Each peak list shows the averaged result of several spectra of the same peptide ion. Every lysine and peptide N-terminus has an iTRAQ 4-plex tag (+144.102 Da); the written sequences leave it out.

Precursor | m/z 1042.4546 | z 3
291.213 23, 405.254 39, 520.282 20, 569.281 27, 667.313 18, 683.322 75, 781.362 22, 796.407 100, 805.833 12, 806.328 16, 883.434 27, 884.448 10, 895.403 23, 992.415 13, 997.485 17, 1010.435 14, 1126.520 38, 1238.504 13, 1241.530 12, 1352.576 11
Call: NFYNISNENGDNTFNNNNNNM(ox)DNK (secure, 99%)
PTMs: oxidation on M21 | Monoisotopic mass: 3124.3421 Da | Backbone bonds with an ion: 12 of 23
Identified fragments:
291.213 23 y1, 405.254 39 y2, 520.282 20 y3, 569.281 27 b3, 667.313 18 y4, 683.322 75 b4, 781.362 22 y5, 796.407 100 b5, 805.833 12 ?, 806.328 16 ?, 883.434 27 b6, 884.448 10 b6 isotope, 895.403 23 y6, 992.415 13 y7-NH3, 997.485 17 b7, 1010.435 14 ?, 1126.520 38 b8, 1238.504 13 ?, 1241.530 12 ?, 1352.576 11 ?

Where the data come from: The sample was prepared from Plasmodium falciparum. Fragmentation: HCD.